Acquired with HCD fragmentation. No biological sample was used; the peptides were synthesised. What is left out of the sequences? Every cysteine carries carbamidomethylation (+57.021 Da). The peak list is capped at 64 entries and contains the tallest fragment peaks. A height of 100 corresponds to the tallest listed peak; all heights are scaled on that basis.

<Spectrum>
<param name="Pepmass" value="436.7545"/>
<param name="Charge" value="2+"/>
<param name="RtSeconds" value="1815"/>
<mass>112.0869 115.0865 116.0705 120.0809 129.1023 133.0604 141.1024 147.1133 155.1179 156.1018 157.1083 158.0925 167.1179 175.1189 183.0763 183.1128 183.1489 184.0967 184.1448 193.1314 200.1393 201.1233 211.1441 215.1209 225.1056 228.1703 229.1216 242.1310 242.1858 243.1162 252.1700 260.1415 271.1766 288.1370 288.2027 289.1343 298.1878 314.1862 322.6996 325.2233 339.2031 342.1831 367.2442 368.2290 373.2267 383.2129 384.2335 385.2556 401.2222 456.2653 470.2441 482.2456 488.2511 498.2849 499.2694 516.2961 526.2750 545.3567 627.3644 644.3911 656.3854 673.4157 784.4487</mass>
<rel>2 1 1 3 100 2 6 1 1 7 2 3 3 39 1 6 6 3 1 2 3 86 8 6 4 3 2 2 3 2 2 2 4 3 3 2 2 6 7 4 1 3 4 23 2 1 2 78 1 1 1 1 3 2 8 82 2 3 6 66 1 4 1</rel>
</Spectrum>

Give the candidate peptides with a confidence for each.
DIKMPLR
Certainty: 0.99

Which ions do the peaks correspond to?
imm. R-NH3 at 112.09 | y1-H2O at 157.11 | y1-NH3 at 158.09 | y1 at 175.12 | int PL-CO at 183.15 | a2 at 201.12 | int PL at 211.14 | int IK at 242.19 | int KM at 260.14 | y2-NH3 at 271.18 | y2 at 288.20 | y5-NH3 2+ at 314.19 | y5 2+ at 322.70 | b3-H2O at 339.20 | int MPL at 342.18 | y3-H2O at 367.24 | y3-NH3 at 368.23 | int IKM at 373.23 | y3 at 385.26 | b4-H2O at 470.24 | b4 at 488.25 | y4-H2O at 498.28 | y4-NH3 at 499.27 | y4 at 516.30 | y5-NH3 at 627.36 | y5 at 644.39

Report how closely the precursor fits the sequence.
The theoretical m/z is 436.7548, which gives an error of -0.6 ppm.